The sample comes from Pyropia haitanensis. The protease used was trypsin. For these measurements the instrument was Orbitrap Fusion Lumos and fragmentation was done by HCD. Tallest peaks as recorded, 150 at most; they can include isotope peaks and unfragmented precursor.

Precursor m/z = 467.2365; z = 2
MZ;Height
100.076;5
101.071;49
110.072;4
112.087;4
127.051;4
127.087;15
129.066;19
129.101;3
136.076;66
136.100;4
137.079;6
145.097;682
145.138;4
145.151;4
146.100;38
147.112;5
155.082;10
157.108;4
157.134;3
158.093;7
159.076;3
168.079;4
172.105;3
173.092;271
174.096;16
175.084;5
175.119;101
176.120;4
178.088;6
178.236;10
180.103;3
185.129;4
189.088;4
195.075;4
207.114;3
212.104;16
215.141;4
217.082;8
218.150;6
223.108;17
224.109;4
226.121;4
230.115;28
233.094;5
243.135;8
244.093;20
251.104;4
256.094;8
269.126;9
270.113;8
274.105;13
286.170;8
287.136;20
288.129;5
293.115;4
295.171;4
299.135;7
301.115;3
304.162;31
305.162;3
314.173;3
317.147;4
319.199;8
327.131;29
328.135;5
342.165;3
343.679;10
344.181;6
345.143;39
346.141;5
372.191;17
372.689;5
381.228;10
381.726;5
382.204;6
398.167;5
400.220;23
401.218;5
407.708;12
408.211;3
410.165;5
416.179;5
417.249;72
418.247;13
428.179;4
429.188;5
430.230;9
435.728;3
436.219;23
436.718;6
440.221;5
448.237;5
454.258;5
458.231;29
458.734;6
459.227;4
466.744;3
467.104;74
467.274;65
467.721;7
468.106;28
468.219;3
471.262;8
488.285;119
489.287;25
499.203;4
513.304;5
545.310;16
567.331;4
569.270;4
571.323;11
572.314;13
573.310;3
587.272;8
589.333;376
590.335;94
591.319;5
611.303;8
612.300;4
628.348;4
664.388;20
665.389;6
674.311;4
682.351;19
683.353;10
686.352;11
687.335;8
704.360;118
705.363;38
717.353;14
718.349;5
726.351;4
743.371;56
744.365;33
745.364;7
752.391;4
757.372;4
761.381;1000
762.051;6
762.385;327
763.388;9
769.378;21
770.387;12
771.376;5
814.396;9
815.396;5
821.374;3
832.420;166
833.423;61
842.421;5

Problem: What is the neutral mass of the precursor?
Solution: The expression (m/z − 1.00728) × 2 evaluates to 932.458 Da.

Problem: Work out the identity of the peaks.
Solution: 101.071 internal AG-CO, 112.087 immonium R-NH3, 129.066 internal AG, 145.097 a2, 146.100 a2 iso1, 155.082 b2-H2O, 157.108 y1-H2O, 157.134 internal AL-CO, 158.093 y1-NH3, 173.092 b2, 174.096 b2 iso1, 175.119 y1, 185.129 internal AL, 189.088 internal DT-CO, 212.104 b3-H2O, 215.141 internal LE-CO, 217.082 internal DT, 230.115 b3, 243.135 internal LE, 244.093 internal AGD, 256.094 internal GDT-H2O, 274.105 internal GDT, 287.136 y2-NH3, 295.171 y5++, 304.162 y2, 305.162 y2 iso1, 314.173 internal ALE, 317.147 a4, 327.131 b4-H2O, 328.135 b4-H2O iso1, 343.679 y6-H2O++, 344.181 y6-H2O++ iso1, 345.143 b4, 372.191 y7-H2O++, 400.220 y3-NH3, 407.708 y8-H2O++, 408.211 y8-H2O++ iso1, 417.249 y3, 428.179 b5-H2O, 458.231 precursor-H2O++, 458.734 precursor-H2O++ iso1, 471.262 y4-NH3, 488.285 y4, 489.287 y4 iso1, 571.323 y5-H2O, 589.333 y5, 590.335 y5 iso1, 686.352 y6-H2O, 687.335 y6-NH3, 704.360 y6, 705.363 y6 iso1, 743.371 y7-H2O, 761.381 y7, 762.385 y7 iso1, 763.388 y7 iso2, 832.420 y8, 833.423 y8 iso1

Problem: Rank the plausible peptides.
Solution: TAGDTALER
Estimated confidence: 0.99
Close rivals: none found